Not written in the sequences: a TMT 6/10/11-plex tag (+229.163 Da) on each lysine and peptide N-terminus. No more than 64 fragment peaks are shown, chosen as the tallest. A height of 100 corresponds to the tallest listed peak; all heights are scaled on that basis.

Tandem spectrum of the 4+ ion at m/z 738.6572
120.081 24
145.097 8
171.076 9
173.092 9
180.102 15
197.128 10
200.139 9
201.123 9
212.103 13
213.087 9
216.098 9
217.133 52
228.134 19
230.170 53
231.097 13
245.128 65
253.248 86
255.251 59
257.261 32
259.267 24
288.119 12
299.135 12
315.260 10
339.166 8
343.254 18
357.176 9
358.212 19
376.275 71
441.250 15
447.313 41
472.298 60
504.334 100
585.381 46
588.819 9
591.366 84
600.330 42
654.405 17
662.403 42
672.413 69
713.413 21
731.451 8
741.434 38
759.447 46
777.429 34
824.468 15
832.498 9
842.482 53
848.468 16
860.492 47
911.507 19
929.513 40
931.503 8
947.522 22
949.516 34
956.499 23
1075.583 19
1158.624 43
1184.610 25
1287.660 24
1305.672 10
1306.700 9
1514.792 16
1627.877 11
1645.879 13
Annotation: 376.275 y1, 447.313 y2, 504.334 y3, 591.366 y4, 662.403 y5, 777.429 y6, 848.468 y7, 949.516 y8, 343.254 b1, 472.298 b2, 585.381 b3, 672.413 b4, 759.447 b5, 860.492 b6, 947.522 b7, 1075.583 b8, 1305.672 b10, 1645.879 b13, 931.503 y8-H2O, 654.405 b4-H2O, 741.434 b5-H2O, 842.482 b6-H2O, 929.513 b7-H2O, 1158.624 b9-H2O, 1287.660 b10-H2O, 1514.792 b12-H2O, 1627.877 b13-H2O, 315.260 a1, 731.451 a5, 832.498 a6, 145.097 int. TA-CO, 173.092 int. TA, 200.139 int. IN-CO, 201.123 int. LS, 213.087 int. TE-H2O, 216.098 int. SQ, 217.133 int. PF-CO, 228.134 int. IN, 231.097 int. TE, 245.128 int. PF, 288.119 int. TAD, 339.166 int. EIN-H2O, 357.176 int. EIN, 358.212 int. LPF, 120.081 immonium F, 230.170 whole tag
Match: IELSSTSQTEINLPFITADASGAK
Confidence in the match: very strong, 99%
Alternatives: none close
Chemical formula: C124[13C]8H217N29[15N]2O44; Theoretical neutral mass: 2950.5905 Da; Intensity explained: 76%; Backbone bonds with an ion: 18 of 23; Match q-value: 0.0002; Observed mass: 2950.600 Da; Residues the ladder does not order: T9-E10, I11-L13, P14-I16

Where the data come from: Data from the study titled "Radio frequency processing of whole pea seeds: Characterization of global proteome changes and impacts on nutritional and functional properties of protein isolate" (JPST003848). The sample was obtained from Lathyrus oleraceus subsp. oleraceus. Experimental condition: material: seed protein isolate. The digesting enzyme was trypsin. The mass spectrometer was Q Exactive.